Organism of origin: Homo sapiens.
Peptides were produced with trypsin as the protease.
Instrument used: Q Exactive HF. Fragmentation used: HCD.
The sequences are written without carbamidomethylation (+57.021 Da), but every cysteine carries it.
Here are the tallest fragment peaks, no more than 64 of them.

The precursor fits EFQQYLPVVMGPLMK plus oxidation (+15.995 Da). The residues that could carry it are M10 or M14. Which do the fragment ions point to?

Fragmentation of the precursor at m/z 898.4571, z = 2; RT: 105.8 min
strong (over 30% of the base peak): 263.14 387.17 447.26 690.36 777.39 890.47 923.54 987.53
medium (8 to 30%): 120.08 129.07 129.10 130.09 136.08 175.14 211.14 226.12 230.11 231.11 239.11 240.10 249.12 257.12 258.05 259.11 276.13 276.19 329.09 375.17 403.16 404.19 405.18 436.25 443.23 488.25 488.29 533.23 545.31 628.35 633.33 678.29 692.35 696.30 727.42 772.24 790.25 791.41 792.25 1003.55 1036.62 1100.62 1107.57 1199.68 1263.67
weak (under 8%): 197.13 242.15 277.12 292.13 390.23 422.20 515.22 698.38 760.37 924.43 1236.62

The location is M10: EFQQYLPVVM[+15.9949]GPLMK. The signal assigned to y4 at 488.29 and y5 at 545.31 is compatible with M10 and not with M14.

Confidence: 0.99
Ion assignments: 120.08 is immonium F | 129.10 is y1-H2O | 130.09 is y1-NH3 | 136.08 is immonium Y | 249.12 is a2 | 259.11 is b2-H2O | 277.12 is b2 | 387.17 is b3-H2O | 404.19 is int(FQQ) | 405.18 is b3 | 443.23 is int(PVVM[+15.9949]) | 488.29 is y4 | 515.22 is b4-H2O | 533.23 is b4 | 545.31 is y5 | 628.35 is y6-CH4SO | 678.29 is b5-H2O | 692.35 is y6 | 696.30 is b5 | 727.42 is y7-CH4SO | 791.41 is y7 | 923.54 is y9-CH4SO | 987.53 is y9 | 1036.62 is y10-CH4SO | 1100.62 is y10 | 1199.68 is y11-CH4SO | 1263.67 is y11